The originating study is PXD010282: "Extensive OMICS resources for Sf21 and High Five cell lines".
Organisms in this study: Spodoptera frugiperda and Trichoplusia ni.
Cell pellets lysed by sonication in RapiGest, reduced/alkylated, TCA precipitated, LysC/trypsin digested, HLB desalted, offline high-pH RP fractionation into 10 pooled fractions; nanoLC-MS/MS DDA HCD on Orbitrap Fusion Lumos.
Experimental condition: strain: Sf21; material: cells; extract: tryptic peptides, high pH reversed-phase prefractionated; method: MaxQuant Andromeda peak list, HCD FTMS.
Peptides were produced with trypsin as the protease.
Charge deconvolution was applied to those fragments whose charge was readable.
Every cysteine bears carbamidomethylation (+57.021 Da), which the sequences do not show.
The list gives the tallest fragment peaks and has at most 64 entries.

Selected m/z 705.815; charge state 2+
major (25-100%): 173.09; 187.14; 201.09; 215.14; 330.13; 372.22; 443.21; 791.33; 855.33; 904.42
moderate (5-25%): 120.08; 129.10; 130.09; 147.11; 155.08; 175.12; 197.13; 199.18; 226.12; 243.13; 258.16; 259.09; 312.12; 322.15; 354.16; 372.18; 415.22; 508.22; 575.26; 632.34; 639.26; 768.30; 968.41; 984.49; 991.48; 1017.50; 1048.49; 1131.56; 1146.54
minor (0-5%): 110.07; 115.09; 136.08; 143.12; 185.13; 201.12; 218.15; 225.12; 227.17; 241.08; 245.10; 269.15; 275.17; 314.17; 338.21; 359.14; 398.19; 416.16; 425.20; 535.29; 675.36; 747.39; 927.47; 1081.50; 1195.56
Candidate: AEELISEMGEM[Oxidation]R, probability 99%
Modifications: oxidation on M11 | Chemical formula: C56H95N15O23S2 | Explained intensity: 71% | Bond coverage: 9 of 11 | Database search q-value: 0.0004 | Neutral mass: 1409.615 Da | Order not shown by the fragments: A1-E2, G9-E10
Matched peaks:
- 175.12: y1
- 322.15: y2
- 508.22: y4
- 639.26: y5
- 768.30: y6
- 855.33: y7
- 968.41: y8
- 1081.50: y9
- 201.09: b2
- 330.13: b3
- 443.21: b4
- 258.16: y2-CH4SO
- 575.26: y5-CH4SO
- 791.33: y7-CH4SO
- 904.42: y8-CH4SO
- 1017.50: y9-CH4SO
- 1146.54: y10-CH4SO
- 312.12: b3-H2O
- 425.20: b4-H2O
- 173.09: a2
- 415.22: a4
- 199.18: internal LI-CO
- 201.12: internal IS
- 215.14: internal EL-CO
- 225.12: internal EL-H2O
- 227.17: internal LI
- 241.08: internal EE-H2O
- 243.13: internal EL
- 259.09: internal EE
- 354.16: internal EEL-H2O
- 372.18: internal EEL